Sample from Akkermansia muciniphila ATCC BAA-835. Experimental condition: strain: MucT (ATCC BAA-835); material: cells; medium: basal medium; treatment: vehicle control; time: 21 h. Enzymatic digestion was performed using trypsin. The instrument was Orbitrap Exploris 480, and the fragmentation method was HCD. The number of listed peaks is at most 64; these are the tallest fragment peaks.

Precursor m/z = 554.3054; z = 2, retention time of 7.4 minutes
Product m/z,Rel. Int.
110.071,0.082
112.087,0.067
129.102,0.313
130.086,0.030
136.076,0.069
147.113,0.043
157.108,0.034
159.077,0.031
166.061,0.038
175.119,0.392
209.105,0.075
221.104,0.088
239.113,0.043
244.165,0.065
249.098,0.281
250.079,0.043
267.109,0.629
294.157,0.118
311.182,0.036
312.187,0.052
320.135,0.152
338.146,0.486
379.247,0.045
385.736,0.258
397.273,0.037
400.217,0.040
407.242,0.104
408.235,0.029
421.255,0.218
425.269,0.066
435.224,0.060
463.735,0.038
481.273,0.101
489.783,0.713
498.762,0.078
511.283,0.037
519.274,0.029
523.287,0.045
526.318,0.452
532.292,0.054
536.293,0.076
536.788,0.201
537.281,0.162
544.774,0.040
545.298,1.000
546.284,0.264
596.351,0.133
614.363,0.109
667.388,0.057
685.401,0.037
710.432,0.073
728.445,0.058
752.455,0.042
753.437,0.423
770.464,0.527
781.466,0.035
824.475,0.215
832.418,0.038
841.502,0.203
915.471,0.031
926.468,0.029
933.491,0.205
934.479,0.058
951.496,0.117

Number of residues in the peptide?
The peptide has 9 residues.

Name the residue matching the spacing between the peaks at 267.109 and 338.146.
A gap of 71.037 fits alanine (A), residue mass 71.037.

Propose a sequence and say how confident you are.
EHAPQTIRR, probability 0.98

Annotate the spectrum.
110.071: immonium H | 112.087: immonium R-NH3 | 157.108: y1-H2O | 175.119: y1 | 209.105: int(HA) | 239.113: a2 | 249.098: b2-H2O | 267.109: b2 | 320.135: b3-H2O | 338.146: b3 | 385.736: y6(2+) | 421.255: y7(2+) | 481.273: y8-NH3(2+) | 489.783: y8(2+) | 545.298: precursor-H2O(2+) | 596.351: int(PQTIR) | 752.455: y6-H2O | 753.437: y6-NH3 | 770.464: y6 | 824.475: y7-NH3 | 841.502: y7 | 933.491: b8

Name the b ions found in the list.
b2, b3 and b8.

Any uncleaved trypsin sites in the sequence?
1 left uncut: after R8.